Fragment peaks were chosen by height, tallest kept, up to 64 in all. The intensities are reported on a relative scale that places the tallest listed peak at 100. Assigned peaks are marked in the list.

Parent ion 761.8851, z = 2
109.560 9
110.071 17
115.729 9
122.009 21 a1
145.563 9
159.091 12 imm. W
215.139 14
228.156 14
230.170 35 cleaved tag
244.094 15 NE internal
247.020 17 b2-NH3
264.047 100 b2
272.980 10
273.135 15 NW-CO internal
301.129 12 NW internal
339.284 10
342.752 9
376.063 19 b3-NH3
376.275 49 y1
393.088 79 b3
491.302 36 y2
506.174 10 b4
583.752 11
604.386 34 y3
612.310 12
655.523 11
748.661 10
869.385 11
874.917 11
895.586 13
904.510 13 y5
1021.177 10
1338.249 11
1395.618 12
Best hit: C[Methylthio]NEIINWLDK[TMT6plex]
Reliability: 99%
Formula: C64[13C]4H108N15[15N]O19S2; Theoretical neutral mass: 1521.7523 Da; Error: +2.2 ppm; Share of listed intensity explained: 69%; Bond coverage: 7 of 9; Measured neutral mass: 1521.756 Da

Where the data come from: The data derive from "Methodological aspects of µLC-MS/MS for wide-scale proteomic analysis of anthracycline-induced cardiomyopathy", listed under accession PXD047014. organism=Oryctolagus cuniculus. Sample conditions: strain: New Zealand White; material: left ventricular myocardium; tmt channels: daunorubicin-treated and saline control, 3 animals each. Enzymatic digestion was performed using trypsin. Data were collected with HCD fragmentation on Q Exactive.